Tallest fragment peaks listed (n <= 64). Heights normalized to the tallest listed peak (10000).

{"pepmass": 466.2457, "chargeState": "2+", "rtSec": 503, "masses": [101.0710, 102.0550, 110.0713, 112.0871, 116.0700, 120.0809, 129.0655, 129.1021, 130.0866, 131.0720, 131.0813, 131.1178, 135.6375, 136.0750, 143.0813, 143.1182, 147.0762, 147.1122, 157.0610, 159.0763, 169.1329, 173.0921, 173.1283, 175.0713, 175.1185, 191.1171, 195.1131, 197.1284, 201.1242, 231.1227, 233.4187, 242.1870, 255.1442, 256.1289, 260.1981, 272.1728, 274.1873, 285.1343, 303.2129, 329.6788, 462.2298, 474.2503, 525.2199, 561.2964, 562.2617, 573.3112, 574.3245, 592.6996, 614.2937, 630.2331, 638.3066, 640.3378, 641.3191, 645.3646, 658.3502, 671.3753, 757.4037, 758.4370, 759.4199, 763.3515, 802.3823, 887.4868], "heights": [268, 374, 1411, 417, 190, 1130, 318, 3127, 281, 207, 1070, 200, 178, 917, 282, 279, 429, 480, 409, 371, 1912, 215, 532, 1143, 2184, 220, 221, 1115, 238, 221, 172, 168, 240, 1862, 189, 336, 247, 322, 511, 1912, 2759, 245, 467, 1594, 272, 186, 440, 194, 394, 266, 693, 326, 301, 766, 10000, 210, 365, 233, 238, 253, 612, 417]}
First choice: SSVPVGTER
Reliability: 0.99
Other possibilities: -
Elemental formula: C38H66N12O15
Share of listed intensity explained: 59%
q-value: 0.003
Source protein: Glutamine rich 2 (Qrich2, A0A140LIY9)
Precursor neutral mass: 930.477 Da
Order taken from the database: G6-E8
Assigned peaks: 102.0550 = immonium E; 112.0871 = immonium R-NH3; 131.0813 = GT-CO internal; 147.0762 = a_2; 157.0610 = b_2-H2O; 159.0763 = GT internal; 169.1329 = VP-CO internal; 175.0713 = b_2; 175.1185 = y_1; 197.1284 = VP internal; 256.1289 = b_3-H2O; 329.6788 = y_6++; 462.2298 = y_4; 561.2964 = y_5; 640.3378 = y_6-H2O; 641.3191 = y_6-NH3; 658.3502 = y_6

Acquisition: The sample originates from Mus musculus. Cleaved with trypsin. Fragmentation was carried out by HCD, with Q Exactive HF as the instrument.